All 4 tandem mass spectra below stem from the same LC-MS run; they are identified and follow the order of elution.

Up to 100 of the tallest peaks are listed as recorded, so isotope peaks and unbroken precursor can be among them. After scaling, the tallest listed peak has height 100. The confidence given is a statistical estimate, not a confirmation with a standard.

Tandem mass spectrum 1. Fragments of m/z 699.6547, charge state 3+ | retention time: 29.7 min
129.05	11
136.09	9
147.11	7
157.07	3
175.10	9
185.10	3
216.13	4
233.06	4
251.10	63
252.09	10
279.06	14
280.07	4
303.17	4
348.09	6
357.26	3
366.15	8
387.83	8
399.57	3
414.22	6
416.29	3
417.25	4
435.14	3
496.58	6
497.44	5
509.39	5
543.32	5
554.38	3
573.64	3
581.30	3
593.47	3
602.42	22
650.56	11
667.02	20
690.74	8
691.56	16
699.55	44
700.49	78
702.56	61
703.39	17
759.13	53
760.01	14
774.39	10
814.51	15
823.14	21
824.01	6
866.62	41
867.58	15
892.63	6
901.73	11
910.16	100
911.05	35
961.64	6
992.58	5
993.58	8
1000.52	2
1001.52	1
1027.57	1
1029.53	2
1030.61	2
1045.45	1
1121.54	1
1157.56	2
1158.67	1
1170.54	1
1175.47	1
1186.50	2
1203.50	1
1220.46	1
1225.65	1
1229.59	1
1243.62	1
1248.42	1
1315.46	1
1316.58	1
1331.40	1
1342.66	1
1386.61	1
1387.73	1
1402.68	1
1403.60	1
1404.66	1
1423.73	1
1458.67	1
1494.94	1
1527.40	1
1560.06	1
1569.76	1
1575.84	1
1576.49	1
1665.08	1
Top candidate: DYSSQIAEGEQDSNLRER (confident, 99%)
Fragment ions:
imm(Y) 136.09
y1-H2O 157.07
y1 175.10
a2 251.10
b2 279.06
b3-H2O 348.09
b3 366.15
y6 2+ 387.83
b4-H2O 435.14
y8 2+ 509.39
y9 2+ 573.64
b5 581.30
y10-H2O 2+ 593.47
y10 2+ 602.42
y11 2+ 667.02
y12 2+ 702.56
y13 2+ 759.13
y6 774.39
y14 2+ 823.14
y15 2+ 866.62
y16-NH3 2+ 901.73
y16 2+ 910.16
y10-NH3 1186.50
y12 1403.60
y12 iso1 1404.66

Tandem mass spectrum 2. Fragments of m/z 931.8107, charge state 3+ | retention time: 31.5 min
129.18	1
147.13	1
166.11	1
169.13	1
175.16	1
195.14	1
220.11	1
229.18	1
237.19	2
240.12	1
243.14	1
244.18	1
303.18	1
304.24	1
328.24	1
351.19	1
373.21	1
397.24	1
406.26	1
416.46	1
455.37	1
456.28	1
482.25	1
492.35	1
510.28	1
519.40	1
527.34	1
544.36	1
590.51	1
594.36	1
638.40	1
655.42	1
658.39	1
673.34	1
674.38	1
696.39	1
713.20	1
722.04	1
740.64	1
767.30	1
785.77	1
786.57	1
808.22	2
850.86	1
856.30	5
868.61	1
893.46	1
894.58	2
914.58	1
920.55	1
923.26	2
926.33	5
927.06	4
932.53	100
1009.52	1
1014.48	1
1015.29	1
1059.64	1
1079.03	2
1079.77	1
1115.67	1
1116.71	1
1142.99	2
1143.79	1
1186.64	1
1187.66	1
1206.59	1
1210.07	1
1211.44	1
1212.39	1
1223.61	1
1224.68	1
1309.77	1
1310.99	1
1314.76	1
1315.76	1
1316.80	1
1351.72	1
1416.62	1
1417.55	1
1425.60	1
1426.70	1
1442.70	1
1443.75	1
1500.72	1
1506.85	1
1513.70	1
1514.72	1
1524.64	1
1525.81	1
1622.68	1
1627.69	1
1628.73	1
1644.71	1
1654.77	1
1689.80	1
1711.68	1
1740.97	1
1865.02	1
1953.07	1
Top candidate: LDGSHQELETLKQQAGQEQEKLQR (confident, 99%)
Fragment ions:
y1 175.16
b2 229.18
y2 303.18
b4 373.21
y3 416.46
a5 482.25
b5-H2O 492.35
b5 510.28
y4-NH3 527.34
y4 544.36
b6 638.40
y5-H2O 655.42
y5 673.34
y12 2+ 722.04
b13 2+ 740.64
b7 767.30
y13 2+ 785.77
y20 3+ 808.22
b16 2+ 868.61
y15 2+ 893.46
y23 3+ 894.58
b9 1009.52
y17 2+ 1014.48
y18 2+ 1079.03
y9 1115.67
y19 2+ 1142.99
y10 1186.64
y10 iso1 1187.66
b11-NH3 1206.59
y20 2+ 1211.44
b11 1223.61
y11 1314.76
y11 iso1 1315.76
b12 1351.72
y12 1442.70

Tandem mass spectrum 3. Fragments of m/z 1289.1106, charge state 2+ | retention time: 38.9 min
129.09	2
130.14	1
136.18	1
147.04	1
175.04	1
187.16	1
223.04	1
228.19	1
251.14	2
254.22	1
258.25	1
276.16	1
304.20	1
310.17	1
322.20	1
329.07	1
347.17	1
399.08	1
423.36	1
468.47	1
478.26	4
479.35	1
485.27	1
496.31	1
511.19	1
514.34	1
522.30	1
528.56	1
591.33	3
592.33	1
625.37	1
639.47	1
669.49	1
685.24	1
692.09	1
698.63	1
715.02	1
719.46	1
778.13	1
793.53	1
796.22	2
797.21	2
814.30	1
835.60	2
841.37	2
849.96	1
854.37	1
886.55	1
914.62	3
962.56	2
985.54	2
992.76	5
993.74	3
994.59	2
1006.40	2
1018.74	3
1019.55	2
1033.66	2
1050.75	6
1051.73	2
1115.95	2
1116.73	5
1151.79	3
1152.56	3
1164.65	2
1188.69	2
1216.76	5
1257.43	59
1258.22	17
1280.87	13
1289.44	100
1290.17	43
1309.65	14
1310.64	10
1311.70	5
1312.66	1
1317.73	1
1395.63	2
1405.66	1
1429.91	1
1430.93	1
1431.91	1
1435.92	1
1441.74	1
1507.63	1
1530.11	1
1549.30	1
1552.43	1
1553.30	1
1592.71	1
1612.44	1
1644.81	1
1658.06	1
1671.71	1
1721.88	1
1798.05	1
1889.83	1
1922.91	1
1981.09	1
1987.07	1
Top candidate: HLAAENRLTEMETM[Oxidation]QSQLMAEK (confident, 98%)
Fragment ions:
y1-H2O 129.09
a2 223.04
b2 251.14
y2 276.16
y3 347.17
y4 478.26
y4 iso1 479.35
b5 522.30
y5 591.33
y5 iso1 592.33
b15 2+ 886.55
y16-H2O 2+ 962.56
b9 1006.40
b18 2+ 1050.75
b20 2+ 1151.79
y10-H2O 1164.65
b12 1395.63

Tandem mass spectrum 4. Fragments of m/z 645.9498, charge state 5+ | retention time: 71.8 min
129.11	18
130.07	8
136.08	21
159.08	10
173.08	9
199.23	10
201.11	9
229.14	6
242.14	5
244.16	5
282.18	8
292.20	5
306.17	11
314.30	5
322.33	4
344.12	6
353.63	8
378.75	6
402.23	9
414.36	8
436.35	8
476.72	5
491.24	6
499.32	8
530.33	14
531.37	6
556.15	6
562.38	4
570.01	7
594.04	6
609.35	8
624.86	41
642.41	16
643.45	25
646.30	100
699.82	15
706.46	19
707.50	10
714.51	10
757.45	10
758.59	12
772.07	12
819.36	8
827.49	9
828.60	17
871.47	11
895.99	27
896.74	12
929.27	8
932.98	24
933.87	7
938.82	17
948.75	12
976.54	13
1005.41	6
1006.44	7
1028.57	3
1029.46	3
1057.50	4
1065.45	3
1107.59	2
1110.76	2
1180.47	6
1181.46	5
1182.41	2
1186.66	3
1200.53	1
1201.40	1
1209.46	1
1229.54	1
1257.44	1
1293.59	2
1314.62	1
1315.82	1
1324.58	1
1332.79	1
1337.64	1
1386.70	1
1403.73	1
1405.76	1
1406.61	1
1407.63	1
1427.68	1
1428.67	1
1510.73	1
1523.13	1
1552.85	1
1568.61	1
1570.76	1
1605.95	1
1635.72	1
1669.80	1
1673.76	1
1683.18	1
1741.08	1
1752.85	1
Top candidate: VSLLQGDLSEKEASLLDIKEHASSLASSGLK (confident, 99%)
Fragment ions:
y1-H2O 129.11
a2 or y3 2+ 159.08
y2-H2O 242.14
y5 491.24
y6 562.38
y12 2+ 594.04
p-H2O 5+ 642.41
y19 3+ 643.45
y14 2+ 714.51
y15 2+ or y22 3+ 772.07
y16 2+ 828.60
y26 3+ 895.99
y27 3+ 938.82
y28 3+ 976.54
y20 2+ 1028.57
y11 1057.50
y12 1186.66
y23 2+ 1200.53
y24 2+ 1257.44
b15 1570.76

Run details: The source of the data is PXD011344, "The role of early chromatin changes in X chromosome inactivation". The sample material stems from Mus musculus. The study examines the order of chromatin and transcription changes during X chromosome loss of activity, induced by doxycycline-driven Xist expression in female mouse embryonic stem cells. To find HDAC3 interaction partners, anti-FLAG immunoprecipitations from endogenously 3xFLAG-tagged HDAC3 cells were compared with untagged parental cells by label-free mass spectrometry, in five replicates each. The sample: strain: TX1072 female embryonic stem cell line or derived clone; material: embryonic stem cell nuclear extract; extract: anti-FLAG immunoprecipitation, on-bead digest. Digestion: trypsin. Instrument used: Orbitrap Fusion. Fragmentation used: HCD. Low-resolution MS/MS; allow 0.5 m/z on fragment masses.